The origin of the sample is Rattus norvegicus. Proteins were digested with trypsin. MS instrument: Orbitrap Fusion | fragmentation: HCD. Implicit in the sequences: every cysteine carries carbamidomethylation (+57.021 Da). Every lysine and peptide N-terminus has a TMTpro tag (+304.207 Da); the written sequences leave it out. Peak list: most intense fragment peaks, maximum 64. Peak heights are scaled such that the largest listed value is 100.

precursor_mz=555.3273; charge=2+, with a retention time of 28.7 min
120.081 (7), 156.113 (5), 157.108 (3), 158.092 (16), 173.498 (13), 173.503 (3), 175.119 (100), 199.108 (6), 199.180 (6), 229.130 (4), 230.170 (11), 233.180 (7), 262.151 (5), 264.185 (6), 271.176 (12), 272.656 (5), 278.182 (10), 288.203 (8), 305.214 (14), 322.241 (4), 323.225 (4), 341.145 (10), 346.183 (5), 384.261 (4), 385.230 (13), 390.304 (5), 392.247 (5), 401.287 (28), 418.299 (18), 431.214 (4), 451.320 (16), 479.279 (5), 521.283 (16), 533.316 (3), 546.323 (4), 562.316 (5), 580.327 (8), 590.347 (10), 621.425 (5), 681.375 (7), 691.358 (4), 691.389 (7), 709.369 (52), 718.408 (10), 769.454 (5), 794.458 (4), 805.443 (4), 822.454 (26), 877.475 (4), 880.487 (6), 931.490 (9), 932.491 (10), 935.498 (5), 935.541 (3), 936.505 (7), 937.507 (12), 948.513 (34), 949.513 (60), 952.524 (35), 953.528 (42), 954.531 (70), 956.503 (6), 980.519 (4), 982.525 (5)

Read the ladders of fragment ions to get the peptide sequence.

The 2+ precursor at m/z 555.3273 corresponds to a neutral mass of 1108.640 Da.

y series, C-terminal residue first, counted from water plus a proton (19.018):
y1 175.119: +156.101 = R
y2 288.203: +113.084 = L/I
y3 401.287: +113.084 = L/I
y? 718.408: +317.121 = a gap, perhaps M + W
Spacing between the final y ion and MH+: 391.24 = S with the terminal +304.21

Series: b; read from: N-terminus; start: a proton (1.007):
b1 392.247: +391.240 = S with the terminal +304.21
b2 479.279: +87.032 = S
b3 580.327: +101.048 = T
b4 709.369: +129.042 = E
b5 822.454: +113.085 = L/I
b6 935.541: +113.087 = L/I
The last b ion falls 156.10 short of MH+ minus water, which corresponds to R

The spectrum is assigned to SSTELLR, calculated mass 1108.641 Da. Note that the steps do not separate L from I.

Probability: 0.99
Identified fragments: [(157.108, "y1-H2O"), (158.092, "y1-NH3"), (175.119, "y1"), (271.176, "y2-NH3"), (288.203, "y2"), (305.214, "whole tag"), (384.261, "y3-NH3"), (392.247, "b1"), (401.287, "y3"), (431.214, "int(STEL)"), (479.279, "b2"), (546.323, "parent-H2O²⁺"), (562.316, "b3-H2O"), (580.327, "b3"), (681.375, "a4"), (691.358, "b4-H2O"), (709.369, "b4"), (718.408, "y6"), (794.458, "a5"), (822.454, "b5"), (935.541, "b6")]